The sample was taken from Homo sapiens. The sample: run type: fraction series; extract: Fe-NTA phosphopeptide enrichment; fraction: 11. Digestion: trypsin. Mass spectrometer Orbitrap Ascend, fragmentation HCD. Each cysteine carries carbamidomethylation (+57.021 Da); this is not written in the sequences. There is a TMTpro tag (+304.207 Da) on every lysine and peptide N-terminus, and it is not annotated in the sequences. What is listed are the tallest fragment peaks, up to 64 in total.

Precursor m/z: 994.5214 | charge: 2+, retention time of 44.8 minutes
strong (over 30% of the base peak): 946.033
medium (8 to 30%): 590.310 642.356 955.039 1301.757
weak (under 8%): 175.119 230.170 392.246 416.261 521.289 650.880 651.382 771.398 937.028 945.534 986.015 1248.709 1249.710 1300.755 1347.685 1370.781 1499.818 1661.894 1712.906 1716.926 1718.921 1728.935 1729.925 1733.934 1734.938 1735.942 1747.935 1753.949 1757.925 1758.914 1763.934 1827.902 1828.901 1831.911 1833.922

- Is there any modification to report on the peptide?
  Yes: phosphorylation on S3.

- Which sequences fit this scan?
  - SES[Phospho]PKEPEQLR (secure, 99%)

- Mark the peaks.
  y5: 642.36
b3-H3PO4: 590.31
y8: 1300.76
y1: 175.12
parent-NH3^2: 986.02
y3: 416.26
b2: 521.29
b6-H3PO4: 1248.71
b1: 392.25
y6: 771.40
y8^2: 650.88
parent-H3PO4^2: 945.53

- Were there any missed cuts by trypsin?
  1: after K5.

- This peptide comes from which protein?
  Heterogeneous nuclear ribonucleoprotein A1 (HNRNPA1, P09651), residues 4 to 14; it is shared, with other genes numbering 1.

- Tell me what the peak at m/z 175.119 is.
  m/z 175.119 is due to y1, that is, the last residue (R), charge 1+.